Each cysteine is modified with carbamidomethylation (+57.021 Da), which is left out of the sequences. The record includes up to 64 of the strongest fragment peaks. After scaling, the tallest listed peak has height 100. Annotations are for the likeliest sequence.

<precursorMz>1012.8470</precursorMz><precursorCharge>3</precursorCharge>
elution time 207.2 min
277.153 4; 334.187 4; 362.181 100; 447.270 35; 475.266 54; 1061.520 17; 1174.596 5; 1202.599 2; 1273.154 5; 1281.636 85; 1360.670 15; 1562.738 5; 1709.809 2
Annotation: y9 (1061.520) | y10 +I (1174.596) | y12 +GE (1360.670) | y14 +SD (1562.738) | y15 +F (1709.809) | y24 2+ (1281.636) | b3 +(pyro)-QLH (362.181) | b4 +I (475.266) | a3 (334.187) | a4 (447.270)
What it could be:
#1 (pyro)-QLHIPLGDVSVGKFSDGEISTEINENVR: 90%
Modified residues: cyclisation to pyroglutamate on the N-terminus
Formula: C132H210N36O46
Monoisotopic mass: 3035.5200 Da
Precursor error: -0.3 ppm
Explained intensity: 97%
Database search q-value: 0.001
Protein match: Ribose-phosphate pyrophosphokinase (prs, Q88PX6)
Taxon: Pseudomonas putida
Order not fixed by the main ion series: Q1-H3, P5-K13, S15-D16, G17-E18, S20-R28

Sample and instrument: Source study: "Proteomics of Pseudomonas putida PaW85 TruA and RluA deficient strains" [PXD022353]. The sample material stems from Pseudomonas putida KT2440. Sample details: strain: PaW85 (KT2440 isogenic); material: whole cells; genotype: truA deletion; medium: M9 glucose + casamino acids; time: mid-log phase. Protein digestion was performed with trypsin. Which instrument? LTQ Orbitrap XL.